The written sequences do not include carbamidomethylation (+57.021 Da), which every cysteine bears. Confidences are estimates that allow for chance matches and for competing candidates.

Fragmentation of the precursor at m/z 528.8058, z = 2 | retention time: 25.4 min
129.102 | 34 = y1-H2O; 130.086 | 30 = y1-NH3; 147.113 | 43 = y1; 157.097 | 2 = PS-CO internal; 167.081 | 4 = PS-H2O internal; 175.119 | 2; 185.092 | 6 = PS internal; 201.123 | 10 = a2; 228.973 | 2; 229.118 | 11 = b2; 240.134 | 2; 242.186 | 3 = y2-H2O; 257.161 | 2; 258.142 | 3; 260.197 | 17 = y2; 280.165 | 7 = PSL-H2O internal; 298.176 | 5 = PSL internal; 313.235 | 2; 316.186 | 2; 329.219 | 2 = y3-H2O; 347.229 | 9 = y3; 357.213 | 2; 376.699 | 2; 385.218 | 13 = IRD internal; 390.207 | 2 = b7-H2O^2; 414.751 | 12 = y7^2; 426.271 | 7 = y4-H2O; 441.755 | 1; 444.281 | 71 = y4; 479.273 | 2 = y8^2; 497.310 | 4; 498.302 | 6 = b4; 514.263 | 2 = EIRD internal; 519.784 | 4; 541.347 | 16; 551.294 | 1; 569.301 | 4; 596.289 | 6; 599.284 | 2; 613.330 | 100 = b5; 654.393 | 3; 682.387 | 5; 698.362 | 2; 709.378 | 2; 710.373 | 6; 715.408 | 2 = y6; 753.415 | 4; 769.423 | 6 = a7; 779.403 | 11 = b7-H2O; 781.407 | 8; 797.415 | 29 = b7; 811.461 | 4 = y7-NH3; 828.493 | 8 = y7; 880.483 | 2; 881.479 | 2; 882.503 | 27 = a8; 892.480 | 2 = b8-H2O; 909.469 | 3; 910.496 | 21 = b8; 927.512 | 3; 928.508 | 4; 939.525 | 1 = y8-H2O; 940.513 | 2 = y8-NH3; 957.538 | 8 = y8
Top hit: VEIRDPSLK, probability 99%
Modified residues: none | Molecular formula: C46H81N13O15 | Theoretical neutral mass: 1055.5975 Da | Intensity explained: 84% | Bonds covered: 8 of 8 | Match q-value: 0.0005

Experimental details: Experimental condition: organism: Metallosphaera javensis and Candidatus Micrarchaeota ARM-1; material: whole cells; treatment: co-culture with symbiont ARM-1. The proteins underwent trypsin digestion. The spectra come from Orbitrap Exploris 480, and fragmentation was by HCD.